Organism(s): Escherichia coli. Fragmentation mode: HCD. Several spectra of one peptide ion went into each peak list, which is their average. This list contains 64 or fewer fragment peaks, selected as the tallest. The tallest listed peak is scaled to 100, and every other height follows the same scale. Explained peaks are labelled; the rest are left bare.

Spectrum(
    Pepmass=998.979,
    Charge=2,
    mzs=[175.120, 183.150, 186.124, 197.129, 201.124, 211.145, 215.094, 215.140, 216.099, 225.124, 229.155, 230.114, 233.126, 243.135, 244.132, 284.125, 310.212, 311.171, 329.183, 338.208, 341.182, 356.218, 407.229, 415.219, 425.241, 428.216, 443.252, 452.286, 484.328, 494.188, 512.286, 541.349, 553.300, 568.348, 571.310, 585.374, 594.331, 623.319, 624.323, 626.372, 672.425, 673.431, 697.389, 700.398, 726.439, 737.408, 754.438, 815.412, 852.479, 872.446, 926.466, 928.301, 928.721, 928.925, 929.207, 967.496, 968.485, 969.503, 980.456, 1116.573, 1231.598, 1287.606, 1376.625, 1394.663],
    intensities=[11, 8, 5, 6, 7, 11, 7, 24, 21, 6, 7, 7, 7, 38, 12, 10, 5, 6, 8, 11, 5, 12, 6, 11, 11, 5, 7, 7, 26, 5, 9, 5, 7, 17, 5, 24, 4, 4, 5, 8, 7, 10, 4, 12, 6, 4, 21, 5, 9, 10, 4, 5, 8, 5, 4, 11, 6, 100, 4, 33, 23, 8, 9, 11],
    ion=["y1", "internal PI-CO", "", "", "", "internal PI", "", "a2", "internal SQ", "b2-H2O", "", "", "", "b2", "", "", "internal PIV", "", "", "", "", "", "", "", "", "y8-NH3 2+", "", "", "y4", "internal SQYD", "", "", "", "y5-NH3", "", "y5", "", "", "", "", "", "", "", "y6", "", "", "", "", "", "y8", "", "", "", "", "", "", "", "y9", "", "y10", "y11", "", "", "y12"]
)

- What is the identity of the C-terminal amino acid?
  Arginine [R].

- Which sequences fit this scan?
  ELL[+31.9898]SQYDFPGDDTPIVR (0.99)

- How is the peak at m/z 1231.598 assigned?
  At m/z 1231.598: y11, corresponding to the last 11 residues (DFPGDDTPIVR), charge 1+.

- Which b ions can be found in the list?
  b2.